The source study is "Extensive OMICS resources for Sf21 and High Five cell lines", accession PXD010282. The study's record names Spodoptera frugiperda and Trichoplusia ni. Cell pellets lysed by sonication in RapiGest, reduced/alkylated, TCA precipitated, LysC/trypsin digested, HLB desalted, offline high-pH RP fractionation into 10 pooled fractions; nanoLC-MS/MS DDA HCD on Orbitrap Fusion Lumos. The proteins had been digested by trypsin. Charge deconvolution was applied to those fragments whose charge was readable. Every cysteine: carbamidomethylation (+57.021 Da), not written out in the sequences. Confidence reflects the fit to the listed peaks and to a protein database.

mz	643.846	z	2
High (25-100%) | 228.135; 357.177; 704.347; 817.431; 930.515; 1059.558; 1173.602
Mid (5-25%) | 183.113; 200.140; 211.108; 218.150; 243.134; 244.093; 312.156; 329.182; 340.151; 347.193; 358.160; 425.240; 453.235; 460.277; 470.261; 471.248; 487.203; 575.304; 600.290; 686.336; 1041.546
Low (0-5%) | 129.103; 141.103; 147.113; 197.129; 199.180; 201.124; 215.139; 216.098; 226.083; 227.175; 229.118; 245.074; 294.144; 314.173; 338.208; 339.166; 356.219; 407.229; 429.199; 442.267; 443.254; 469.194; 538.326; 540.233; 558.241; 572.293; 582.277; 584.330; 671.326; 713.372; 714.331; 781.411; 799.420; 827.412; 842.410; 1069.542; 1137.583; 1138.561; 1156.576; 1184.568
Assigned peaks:
- 147.113: y1
- 218.150: y2
- 347.193: y3
- 460.277: y4
- 575.304: y5
- 704.347: y6
- 817.431: y7
- 930.515: y8
- 1059.558: y9
- 1173.602: y10
- 228.135: b2
- 357.177: b3
- 470.261: b4
- 827.412: b7
- 1069.542: b9
- 129.103: y1-H2O
- 201.124: y2-NH3
- 442.267: y4-H2O
- 443.254: y4-NH3
- 686.336: y6-H2O
- 799.420: y7-H2O
- 1041.546: y9-H2O
- 1156.576: y10-NH3
- 211.108: b2-NH3
- 339.166: b3-H2O
- 340.151: b3-NH3
- 453.235: b4-NH3
- 200.140: a2
- 329.182: a3
- 199.180: int II-CO
- 215.139: int EI-CO
- 216.098: int NE-CO
- 226.083: int NE-H2O
- 227.175: int II
- 229.118: int DL
- 243.134: int EI
- 244.093: int NE
- 314.173: int LEA
- 338.208: int EII-H2O
- 356.219: int EII
- 358.160: int IED
- 429.199: int DLEA
- 471.248: int IIED
- 487.203: int EDLE
Proposed peptides:
1. INEIIEDLEAK: 0.99
Modified residues: none
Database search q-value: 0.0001
Precursor neutral mass: 1285.677 Da